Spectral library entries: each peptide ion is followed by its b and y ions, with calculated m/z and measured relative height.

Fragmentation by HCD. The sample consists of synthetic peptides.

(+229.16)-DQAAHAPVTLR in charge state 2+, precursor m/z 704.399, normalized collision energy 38
- m/z: 175.1190 | h: 819 | assignment: y1
- m/z: 288.2030 | h: 100 | assignment: y2
- m/z: 345.1971 | h: 759 | assignment: b1
- m/z: 376.6981 | h: 559 | assignment: b5^2
- m/z: 389.2507 | h: 90 | assignment: y3
- m/z: 412.2166 | h: 529 | assignment: b6^2
- m/z: 460.7430 | h: 130 | assignment: b7^2
- m/z: 473.2557 | h: 460 | assignment: b2
- m/z: 510.2772 | h: 290 | assignment: b8^2
- m/z: 544.2928 | h: 639 | assignment: b3
- m/z: 585.3719 | h: 559 | assignment: y5
- m/z: 615.3300 | h: 999 | assignment: b4
- m/z: 656.4090 | h: 380 | assignment: y6
- m/z: 752.3889 | h: 859 | assignment: b5
- m/z: 793.4679 | h: 480 | assignment: y7
- m/z: 823.4260 | h: 769 | assignment: b6
- m/z: 864.5050 | h: 380 | assignment: y8
- m/z: 935.5421 | h: 390 | assignment: y9
- m/z: 1019.5472 | h: 90 | assignment: b8
- m/z: 1063.6007 | h: 599 | assignment: y10
- m/z: 1233.6790 | h: 140 | assignment: b10

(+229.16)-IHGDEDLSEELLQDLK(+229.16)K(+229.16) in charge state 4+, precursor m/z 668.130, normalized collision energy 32
- m/z: 240.6602 | h: 20 | assignment: b2^2
- m/z: 269.1710 | h: 10 | assignment: b3^2
- m/z: 326.6844 | h: 100 | assignment: b4^2
- m/z: 343.2543 | h: 30 | assignment: b1
- m/z: 367.2704 | h: 70 | assignment: y2^2
- m/z: 376.2757 | h: 60 | assignment: y1
- m/z: 391.2057 | h: 90 | assignment: b5^2
- m/z: 401.6006 | h: 10 | assignment: y6^3
- m/z: 423.8125 | h: 210 | assignment: y3^2
- m/z: 448.7192 | h: 999 | assignment: b6^2
- m/z: 480.3132 | h: 60 | assignment: b2
- m/z: 481.3260 | h: 270 | assignment: y4^2
- m/z: 505.2612 | h: 200 | assignment: b7^2
- m/z: 545.3552 | h: 609 | assignment: y5^2
- m/z: 548.7772 | h: 150 | assignment: b8^2
- m/z: 601.8973 | h: 589 | assignment: y6^2
- m/z: 613.2985 | h: 120 | assignment: b9^2
- m/z: 652.3616 | h: 30 | assignment: b4
- m/z: 658.4393 | h: 280 | assignment: y7^2
- m/z: 677.8198 | h: 340 | assignment: b10^2
- m/z: 722.9606 | h: 210 | assignment: y8^2
- m/z: 734.3619 | h: 60 | assignment: b11^2
- m/z: 781.4042 | h: 20 | assignment: b5
- m/z: 787.4819 | h: 140 | assignment: y9^2
- m/z: 830.9979 | h: 230 | assignment: y10^2
- m/z: 887.5400 | h: 30 | assignment: y11^2
- m/z: 896.4312 | h: 80 | assignment: b6
- m/z: 945.0534 | h: 10 | assignment: y12^2
- m/z: 1009.5152 | h: 40 | assignment: b7
- m/z: 1096.5472 | h: 10 | assignment: b8

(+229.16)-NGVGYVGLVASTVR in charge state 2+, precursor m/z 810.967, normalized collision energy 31
- m/z: 175.1190 | h: 879 | assignment: y1
- m/z: 274.1874 | h: 100 | assignment: y2
- m/z: 344.2131 | h: 699 | assignment: b1
- m/z: 373.2320 | h: 90 | assignment: y7^2
- m/z: 375.2350 | h: 60 | assignment: y3
- m/z: 401.2346 | h: 599 | assignment: b2
- m/z: 462.2671 | h: 80 | assignment: y4
- m/z: 500.3030 | h: 999 | assignment: b3
- m/z: 533.3042 | h: 210 | assignment: y5
- m/z: 557.3245 | h: 360 | assignment: b4
- m/z: 632.3726 | h: 170 | assignment: y6
- m/z: 720.3878 | h: 559 | assignment: b5
- m/z: 745.4567 | h: 90 | assignment: y7
- m/z: 819.4562 | h: 549 | assignment: b6
- m/z: 876.4777 | h: 480 | assignment: b7
- m/z: 901.5466 | h: 350 | assignment: y9
- m/z: 989.5618 | h: 470 | assignment: b8
- m/z: 1064.6099 | h: 150 | assignment: y10
- m/z: 1088.6301 | h: 250 | assignment: b9
- m/z: 1121.6313 | h: 869 | assignment: y11
- m/z: 1159.6672 | h: 180 | assignment: b10
- m/z: 1220.6997 | h: 130 | assignment: y12
- m/z: 1246.6993 | h: 70 | assignment: b11
- m/z: 1277.7212 | h: 400 | assignment: y13
- m/z: 1446.8154 | h: 70 | assignment: b13

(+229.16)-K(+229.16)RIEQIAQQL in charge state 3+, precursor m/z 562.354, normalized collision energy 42
- m/z: 132.1019 | h: 200 | assignment: y1
- m/z: 260.1605 | h: 40 | assignment: y2
- m/z: 428.8103 | h: 20 | assignment: b3^2
- m/z: 493.3316 | h: 450 | assignment: b4^2
- m/z: 557.3608 | h: 999 | assignment: b5^2
- m/z: 613.9029 | h: 549 | assignment: b6^2
- m/z: 649.4214 | h: 470 | assignment: b7^2
- m/z: 713.4507 | h: 210 | assignment: b8^2
- m/z: 777.4800 | h: 20 | assignment: b9^2
- m/z: 1113.7145 | h: 40 | assignment: b5
- m/z: 1226.7985 | h: 10 | assignment: b6
- m/z: 1297.8356 | h: 20 | assignment: b7

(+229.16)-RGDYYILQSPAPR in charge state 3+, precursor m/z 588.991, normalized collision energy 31
- m/z: 175.1190 | h: 55 | assignment: y1
- m/z: 220.6344 | h: 111 | assignment: y4^2
- m/z: 272.1717 | h: 111 | assignment: y2
- m/z: 279.6635 | h: 999 | assignment: b3^2
- m/z: 361.1952 | h: 111 | assignment: b4^2
- m/z: 440.2616 | h: 555 | assignment: y4
- m/z: 441.2638 | h: 111 | assignment: y8^2
- m/z: 442.7268 | h: 611 | assignment: b5^2
- m/z: 499.2689 | h: 833 | assignment: b6^2
- m/z: 527.2936 | h: 721 | assignment: y5
- m/z: 555.8109 | h: 611 | assignment: b7^2
- m/z: 558.3197 | h: 55 | assignment: b3
- m/z: 619.8402 | h: 500 | assignment: b8^2
- m/z: 655.3522 | h: 777 | assignment: y6
- m/z: 663.3562 | h: 278 | assignment: b9^2
- m/z: 721.3831 | h: 55 | assignment: b4
- m/z: 747.4011 | h: 166 | assignment: b11^2
- m/z: 768.4363 | h: 611 | assignment: y7
- m/z: 881.5203 | h: 166 | assignment: y8
- m/z: 884.4464 | h: 333 | assignment: b5
- m/z: 997.5305 | h: 333 | assignment: b6
- m/z: 1044.5836 | h: 55 | assignment: y9
- m/z: 1110.6145 | h: 166 | assignment: b7
- m/z: 1207.6470 | h: 278 | assignment: y10

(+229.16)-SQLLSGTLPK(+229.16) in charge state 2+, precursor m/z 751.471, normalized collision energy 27
- m/z: 317.2022 | h: 110 | assignment: b1
- m/z: 376.2757 | h: 50 | assignment: y1
- m/z: 445.2608 | h: 200 | assignment: b2
- m/z: 473.3285 | h: 999 | assignment: y2
- m/z: 558.3448 | h: 280 | assignment: b3
- m/z: 586.4125 | h: 150 | assignment: y3
- m/z: 671.4290 | h: 390 | assignment: b4
- m/z: 687.4603 | h: 80 | assignment: y4
- m/z: 744.4817 | h: 230 | assignment: y5
- m/z: 758.4610 | h: 230 | assignment: b5
- m/z: 815.4824 | h: 70 | assignment: b6
- m/z: 831.5137 | h: 370 | assignment: y6
- m/z: 916.5301 | h: 180 | assignment: b7
- m/z: 944.5978 | h: 160 | assignment: y7
- m/z: 1029.6141 | h: 360 | assignment: b8
- m/z: 1057.6819 | h: 90 | assignment: y8

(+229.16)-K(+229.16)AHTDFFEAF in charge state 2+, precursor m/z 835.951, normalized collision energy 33
- m/z: 166.0863 | h: 50 | assignment: y1
- m/z: 237.1234 | h: 20 | assignment: y2
- m/z: 506.3030 | h: 999 | assignment: b5^2
- m/z: 579.8372 | h: 390 | assignment: b6^2
- m/z: 587.4281 | h: 70 | assignment: b1
- m/z: 653.3714 | h: 350 | assignment: b7^2
- m/z: 658.4652 | h: 40 | assignment: b2
- m/z: 717.8927 | h: 579 | assignment: b8^2
- m/z: 753.4113 | h: 200 | assignment: b9^2
- m/z: 795.5241 | h: 30 | assignment: b3
- m/z: 1011.5988 | h: 40 | assignment: b5
- m/z: 1158.6671 | h: 20 | assignment: b6

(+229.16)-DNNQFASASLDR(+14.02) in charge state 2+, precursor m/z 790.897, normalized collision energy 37
- m/z: 189.1346 | h: 999 | assignment: y1
- m/z: 304.1616 | h: 50 | assignment: y2
- m/z: 345.1971 | h: 260 | assignment: b1
- m/z: 459.2401 | h: 90 | assignment: b2
- m/z: 504.2776 | h: 40 | assignment: y4
- m/z: 573.2830 | h: 150 | assignment: b3
- m/z: 575.3148 | h: 40 | assignment: y5
- m/z: 662.3468 | h: 70 | assignment: y6
- m/z: 701.3416 | h: 260 | assignment: b4
- m/z: 733.3839 | h: 130 | assignment: y7
- m/z: 848.4100 | h: 170 | assignment: b5
- m/z: 880.4523 | h: 80 | assignment: y8
- m/z: 919.4471 | h: 140 | assignment: b6
- m/z: 1006.4791 | h: 80 | assignment: b7
- m/z: 1008.5109 | h: 50 | assignment: y9
- m/z: 1077.5162 | h: 70 | assignment: b8
- m/z: 1164.5483 | h: 60 | assignment: b9
- m/z: 1236.5967 | h: 120 | assignment: y11
- m/z: 1392.6593 | h: 100 | assignment: b11

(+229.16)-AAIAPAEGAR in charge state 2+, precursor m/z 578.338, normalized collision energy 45
- m/z: 175.1190 | h: 839 | assignment: y1
- m/z: 246.1561 | h: 60 | assignment: y2
- m/z: 300.6586 | h: 10 | assignment: y6^2
- m/z: 301.2073 | h: 679 | assignment: b1
- m/z: 303.1775 | h: 749 | assignment: y3
- m/z: 372.2444 | h: 999 | assignment: b2
- m/z: 432.2201 | h: 50 | assignment: y4
- m/z: 485.3285 | h: 609 | assignment: b3
- m/z: 503.2572 | h: 30 | assignment: y5
- m/z: 556.3656 | h: 669 | assignment: b4
- m/z: 600.3100 | h: 180 | assignment: y6
- m/z: 671.3471 | h: 120 | assignment: y7
- m/z: 724.4555 | h: 80 | assignment: b6
- m/z: 784.4312 | h: 60 | assignment: y8
- m/z: 853.4981 | h: 20 | assignment: b7
- m/z: 855.4683 | h: 90 | assignment: y9
- m/z: 910.5195 | h: 20 | assignment: b8